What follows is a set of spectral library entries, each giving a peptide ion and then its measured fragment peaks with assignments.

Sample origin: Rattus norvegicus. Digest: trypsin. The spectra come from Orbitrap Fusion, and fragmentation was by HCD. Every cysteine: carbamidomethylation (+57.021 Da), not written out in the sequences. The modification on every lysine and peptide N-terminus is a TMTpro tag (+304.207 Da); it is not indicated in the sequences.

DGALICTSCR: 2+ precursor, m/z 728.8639
158.092; 6 <y1-NH3> | 173.497; 3 |
173.502; 3 | 175.119; 21 <y1> |
230.170; 9 | 233.180; 8 |
242.150; 4 <int GAL> | 248.070; 7 <int SC> |
262.086; 4 <int CT> | 274.122; 2 <int IC> |
305.215; 5 <intact tag> | 318.123; 12 <y2-NH3> |
331.107; 3 | 335.149; 7 <y2> |
355.234; 2 <int GALI> | 387.145; 3 |
404.282; 2 | 405.155; 8 <y3-NH3> |
420.241; 22 <b1> | 422.182; 6 <y3> |
477.263; 5 <b2> | 506.202; 4 <y4-NH3> |
520.305; 6 <a3> | 523.229; 9 <y4> |
548.300; 21 <b3> | 633.388; 5 <a4> |
641.238; 2 | 661.384; 38 <b4> |
666.233; 9 <y5-NH3> | 683.259; 10 <y5> |
683.359; 7 | 697.413; 3 |
719.859; 5 <precursor-H2O++> | 746.473; 4 <a5> |
774.467; 17 <b5> | 779.318; 3 <y6-NH3> |
796.344; 9 <y6> | 843.489; 4 |
909.427; 6 <y7> | 934.498; 5 <b6> |
946.477; 6 | 980.465; 5 <y8> |
993.459; 3 | 1019.476; 4 <y9-H2O> |
1020.461; 3 <y9-NH3> | 1037.486; 100 <y9> |
1152.511; 6 | 1204.573; 2 |
1205.571; 3 | 1208.586; 3 |
1224.548; 5 | 1227.557; 6 |
1278.560; 9 | 1281.571; 6 |
1282.574; 7 | 1284.581; 6 |
1295.583; 43 | 1296.582; 56 |
1298.592; 33 | 1299.594; 46 |
1324.579; 4 | 1326.582; 3 |
1327.588; 4 | 1331.602; 2
Confidence in the match: 99%

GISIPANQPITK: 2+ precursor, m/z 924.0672
173.497; 8 | 173.502; 14 |
175.119; 4 | 230.170; 29 |
232.177; 7 | 233.180; 9 |
276.216; 5 | 283.140; 9 <int PAN> |
300.166; 8 | 303.145; 4 |
305.214; 25 <intact tag> | 362.236; 28 <b1> |
388.288; 8 | 394.173; 4 |
411.198; 20 <int PANQ> | 418.298; 4 |
419.258; 6 | 434.257; 5 |
447.325; 18 <a2> | 451.320; 51 <y1> |
452.283; 8 | 475.320; 36 <b2> |
508.251; 4 <int PANQP> | 532.341; 5 |
534.357; 6 <a3> | 544.341; 24 <b3-H2O> |
552.367; 48 <y2> | 562.352; 100 <b3> |
584.801; 5 | 620.899; 34 |
629.430; 7 | 629.906; 4 |
647.368; 4 | 647.441; 44 <y3-H2O> |
657.425; 23 <b4-H2O> | 665.452; 5 <y3> |
665.914; 24 | 675.436; 91 <b4> |
677.394; 6 | 722.382; 4 |
744.495; 4 <y4-H2O> | 762.504; 92 <y4> |
832.509; 5 | 843.526; 6 <b6> |
872.552; 4 <y5-H2O> | 873.535; 7 <y5-NH3> |
890.562; 4 <y5> | 915.552; 4 <precursor-NH3++> |
957.568; 12 <b7> | 1004.604; 7 <y6> |
1016.571; 5 | 1075.640; 5 <y7> |
1080.653; 4 | 1083.663; 4 |
1085.626; 18 <b8> | 1155.669; 8 <y8-NH3> |
1171.690; 4 | 1172.694; 51 <y8> |
1176.705; 5 | 1686.773; 4 |
1686.993; 5 | 1689.999; 4 |
1690.791; 6 | 1691.002; 5
Confidence in the match: 99%

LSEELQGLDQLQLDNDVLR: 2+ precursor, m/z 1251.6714
173.497; 24 | 173.502; 56 |
175.119; 59 <y1> | 230.170; 46 |
232.177; 8 | 233.181; 17 |
271.176; 12 <y2-NH3> | 288.203; 16 <y2> |
302.117; 12 | 304.231; 9 |
305.215; 70 <intact tag> | 329.146; 8 <int NDV> |
346.125; 7 <int SEE> | 353.182; 9 |
373.154; 7 | 376.288; 7 |
387.272; 86 <y3> | 388.288; 7 |
390.304; 46 <a1> | 392.247; 7 |
404.284; 10 | 414.199; 7 <int QGLD> |
418.299; 100 <b1> | 420.242; 7 |
451.320; 42 | 502.298; 13 <y4> |
505.331; 29 <b2> | 531.796; 8 |
548.373; 32 | 599.316; 15 <y5-NH3> |
606.379; 14 <a3> | 616.341; 99 <y5> |
634.373; 36 <b3> | 644.340; 7 |
731.369; 18 <y6> | 735.421; 10 <a4> |
736.427; 12 | 763.416; 62 <b4> |
844.453; 17 <y7> | 876.500; 37 <b5> |
893.526; 7 | 935.019; 9 |
972.515; 13 <y8> | 973.518; 13 <y8 isotope> |
1004.558; 27 <b6> | 1021.551; 8 |
1061.581; 14 <b7> | 1062.584; 15 <b7 isotope> |
1085.596; 10 <y9> | 1152.607; 12 |
1196.626; 13 <y10-NH3> | 1213.653; 39 <y10> |
1243.167; 10 <precursor-NH3++> | 1243.660; 23 <precursor-NH3++ isotope> |
1289.693; 19 <b9> | 1328.681; 9 <y11> |
1329.680; 11 <y11 isotope> | 1418.752; 7 |
1442.763; 8 | 1498.784; 13 <y13> |
1499.790; 27 | 1659.895; 7 |
1749.689; 7 | 1869.979; 7 <b14-NH3>
Confidence in the match: 99%

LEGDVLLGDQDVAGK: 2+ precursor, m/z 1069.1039
159.092; 6 | 173.500; 38 |
175.119; 4 | 230.170; 33 |
232.177; 20 | 233.180; 21 |
257.113; 7 | 260.088; 6 |
297.156; 9 | 305.214; 45 <intact tag> |
327.145; 5 | 345.223; 4 |
388.288; 11 | 390.304; 24 <a1> |
418.299; 51 <b1> | 419.257; 4 |
420.241; 9 | 441.162; 5 |
451.320; 48 <y1> | 466.330; 5 |
470.210; 7 | 479.216; 8 |
508.341; 65 <y2> | 514.251; 5 |
516.194; 16 | 519.345; 7 <a2> |
521.214; 23 | 534.284; 7 |
539.224; 10 | 547.341; 33 <b2> |
579.379; 54 <y3> | 604.362; 8 <b3> |
609.292; 5 | 614.383; 10 |
635.441; 5 | 647.406; 5 |
652.395; 8 | 678.447; 33 <y4> |
719.389; 100 <b4> | 751.441; 11 |
790.464; 11 <a5> | 793.473; 15 <y5> |
799.463; 5 | 818.457; 57 <b5> |
878.403; 5 | 904.504; 11 <y6-NH3> |
921.531; 28 <y6> | 931.541; 74 <b6> |
962.530; 7 | 1036.560; 12 <y7> |
1044.626; 27 <b7> | 1060.098; 6 <precursor-H2O++> |
1093.580; 37 <y8> | 1101.645; 5 <b8> |
1206.664; 20 <y9> | 1216.673; 21 <b9> |
1319.749; 10 <y10> | 1339.703; 5 |
1418.818; 7 <y11> | 1459.759; 20 <b11> |
1590.872; 5 <y13> | 1833.997; 4 |
1977.068; 15 | 1983.076; 7
Confidence in the match: 99%

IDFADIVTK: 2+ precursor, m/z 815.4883
120.081; 8 <F immonium> | 136.076; 6 |
153.077; 16 | 173.150; 7 |
173.496; 8 | 173.501; 48 |
175.119; 30 | 179.170; 9 |
181.072; 24 | 209.140; 13 |
230.170; 59 | 232.177; 15 |
233.180; 25 | 235.119; 8 |
237.134; 10 | 263.114; 8 |
280.141; 12 | 305.214; 66 <intact tag> |
334.140; 13 <int DFA> | 348.257; 13 |
388.288; 14 | 390.304; 42 <a1> |
418.299; 73 <b1> | 449.167; 15 <int DFAD> |
451.320; 82 <y1> | 508.342; 7 |
533.326; 88 <b2> | 548.286; 16 |
552.368; 93 <y2> | 562.354; 6 |
651.436; 46 <y3> | 652.399; 8 <a3> |
680.394; 23 <b3> | 751.432; 21 <b4> |
764.520; 38 <y4> | 806.987; 10 |
866.458; 93 <b5> | 867.461; 100 <b5 isotope> |
879.548; 17 <y5> | 880.550; 23 |
950.585; 6 <y6> | 951.588; 8 <y6 isotope> |
952.549; 7 | 967.984; 8 |
979.542; 31 <b6> | 980.545; 53 |
1018.009; 14 | 1020.464; 7 |
1078.612; 19 <b7> | 1079.614; 31 |
1083.526; 7 | 1084.027; 18 |
1097.650; 8 <y7> | 1098.656; 22 |
1133.064; 6 | 1133.562; 17 |
1162.649; 10 | 1180.659; 11 |
1213.683; 15 | 1458.835; 7 |
1469.837; 22 | 1470.836; 43 |
1473.849; 23 | 1474.851; 40
Confidence in the match: 99%